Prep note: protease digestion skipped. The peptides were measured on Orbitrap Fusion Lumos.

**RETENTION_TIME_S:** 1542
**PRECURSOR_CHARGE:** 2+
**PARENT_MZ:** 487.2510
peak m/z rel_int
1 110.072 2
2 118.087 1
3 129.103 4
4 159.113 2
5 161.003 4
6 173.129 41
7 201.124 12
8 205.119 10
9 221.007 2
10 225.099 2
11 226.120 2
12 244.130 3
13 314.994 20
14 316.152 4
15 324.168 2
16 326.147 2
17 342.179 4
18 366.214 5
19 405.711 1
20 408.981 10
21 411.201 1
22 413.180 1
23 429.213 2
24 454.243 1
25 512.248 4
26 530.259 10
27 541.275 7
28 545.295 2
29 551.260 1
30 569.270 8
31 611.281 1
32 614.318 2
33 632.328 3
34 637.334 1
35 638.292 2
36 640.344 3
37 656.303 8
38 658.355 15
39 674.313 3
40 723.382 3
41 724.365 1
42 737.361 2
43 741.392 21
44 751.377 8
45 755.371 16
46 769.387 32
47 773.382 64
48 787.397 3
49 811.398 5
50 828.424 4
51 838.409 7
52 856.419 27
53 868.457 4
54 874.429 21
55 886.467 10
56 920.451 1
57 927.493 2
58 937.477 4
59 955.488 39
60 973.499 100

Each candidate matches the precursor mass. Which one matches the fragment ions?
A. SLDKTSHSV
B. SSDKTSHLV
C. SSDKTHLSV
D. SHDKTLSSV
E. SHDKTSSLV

The peptide is SLDKTSHSV (A). b and y ions with a match: 14 for A, 3 for B, 6 for C, 7 for D and 6 for E.

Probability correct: 0.99
Fragment annotation:
* 118.087 = y1
* 205.119 = y2
* 342.179 = y3
* 429.213 = y4
* 530.259 = y5
* 658.355 = y6
* 773.382 = y7
* 886.467 = y8
* 201.124 = b2
* 316.152 = b3
* 545.295 = b5
* 632.328 = b6
* 769.387 = b7
* 856.419 = b8
* 324.168 = y3-H2O
* 411.201 = y4-H2O
* 512.248 = y5-H2O
* 640.344 = y6-H2O
* 755.371 = y7-H2O
* 868.457 = y8-H2O
* 614.318 = b6-H2O
* 751.377 = b7-H2O
* 838.409 = b8-H2O
* 173.129 = a2
* 741.392 = a7
* 828.424 = a8
* 973.499 = p
* 225.099 = int. SH
* 244.130 = int. DK
* 326.147 = int. TSH
* 413.180 = int. TSHS
* 454.243 = int. KTSH
* 110.072 = immonium H